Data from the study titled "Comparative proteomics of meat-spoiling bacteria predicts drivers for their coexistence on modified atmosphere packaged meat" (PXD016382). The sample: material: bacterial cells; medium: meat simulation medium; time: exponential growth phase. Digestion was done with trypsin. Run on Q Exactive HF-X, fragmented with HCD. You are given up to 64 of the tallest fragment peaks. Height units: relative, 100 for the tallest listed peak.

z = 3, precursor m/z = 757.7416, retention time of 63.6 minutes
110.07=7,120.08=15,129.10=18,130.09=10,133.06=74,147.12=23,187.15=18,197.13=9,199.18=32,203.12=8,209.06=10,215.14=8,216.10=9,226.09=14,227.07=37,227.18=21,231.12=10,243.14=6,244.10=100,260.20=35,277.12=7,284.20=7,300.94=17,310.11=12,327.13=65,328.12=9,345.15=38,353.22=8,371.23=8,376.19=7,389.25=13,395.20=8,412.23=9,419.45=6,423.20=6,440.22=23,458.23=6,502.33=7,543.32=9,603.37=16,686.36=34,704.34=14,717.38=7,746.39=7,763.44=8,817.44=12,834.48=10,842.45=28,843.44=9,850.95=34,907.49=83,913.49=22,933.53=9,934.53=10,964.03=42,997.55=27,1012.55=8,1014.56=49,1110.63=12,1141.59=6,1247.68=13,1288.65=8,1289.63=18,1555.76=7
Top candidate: DQTIID[Dehydrated]GLGEHIYANFLELK
Confidence: 0.75
Not ruled out: DQTIIDGLGE[Dehydrated]HIYANFLELK, probability 0.10
What each peak is (first sequence): 110.07 is imm. H, 120.08 is imm. F, 129.10 is y_1-H2O, 130.09 is y_1-NH3, 147.12 is y_1, 187.15 is internal TI-CO, 197.13 is internal TI-H2O, 199.18 is internal II-CO, 215.14 is internal TI, 216.10 is a_2, 226.09 is b_2-H2O, 227.07 is b_2-NH3, 227.18 is internal II, 243.14 is internal LE, 244.10 is b_2, 260.20 is y_2, 327.13 is b_3-H2O, 328.12 is b_3-NH3, 345.15 is b_3, 371.23 is y_3-H2O, 389.25 is y_3, 440.22 is b_4-H2O, 458.23 is b_4, 502.33 is y_4, 717.38 is y_12++, 763.44 is y_6, 834.48 is y_7, 850.95 is y_15++, 907.49 is y_16++, 964.03 is y_17++, 997.55 is y_8, 1014.56 is y_18++, 1110.63 is y_9